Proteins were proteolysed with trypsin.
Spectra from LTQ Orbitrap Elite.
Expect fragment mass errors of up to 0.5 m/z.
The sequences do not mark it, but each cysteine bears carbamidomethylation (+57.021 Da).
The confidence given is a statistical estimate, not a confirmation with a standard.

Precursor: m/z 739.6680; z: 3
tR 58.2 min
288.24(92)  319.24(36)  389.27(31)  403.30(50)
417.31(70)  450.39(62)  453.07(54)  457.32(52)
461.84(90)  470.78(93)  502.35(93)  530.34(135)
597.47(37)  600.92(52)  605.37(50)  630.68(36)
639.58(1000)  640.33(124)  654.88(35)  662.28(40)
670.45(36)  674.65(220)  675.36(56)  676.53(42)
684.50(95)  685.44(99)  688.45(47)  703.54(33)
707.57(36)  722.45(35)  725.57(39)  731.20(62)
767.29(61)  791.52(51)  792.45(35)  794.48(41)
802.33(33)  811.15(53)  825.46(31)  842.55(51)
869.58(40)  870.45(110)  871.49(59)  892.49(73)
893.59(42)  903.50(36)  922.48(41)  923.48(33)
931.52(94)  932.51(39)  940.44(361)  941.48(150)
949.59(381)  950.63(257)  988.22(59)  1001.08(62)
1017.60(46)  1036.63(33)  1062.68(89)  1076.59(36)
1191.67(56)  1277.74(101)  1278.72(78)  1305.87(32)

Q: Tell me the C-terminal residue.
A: K = lysine.

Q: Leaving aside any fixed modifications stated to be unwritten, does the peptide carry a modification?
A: No, none to report.

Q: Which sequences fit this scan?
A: NTHSMNPSAPYFWSFMTAK (firm, 99%)

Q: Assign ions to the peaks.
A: 639.58 y10^2; 949.59 b16^2; 940.44 b9; 674.65 b12^2; 941.48 b9 isotope; 870.45 y7; 1277.74 y10; 685.44 b6; 684.50 y6; 470.78 b9^2; 461.84 b9-H2O^2; 1278.72 y10 isotope; 450.39 y4; 871.49 y7 isotope; 811.15 b14^2; 600.92 b11^2; 1017.60 y8; 922.48 b9-H2O; 869.58 b8; 597.47 y5; 319.24 y3

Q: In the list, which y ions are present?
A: y3, y4, y5, y6, y7, y8 and y10.

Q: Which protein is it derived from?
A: Uncharacterized protein (Tb06.4M18.520, Q584T8), residues 60 to 78.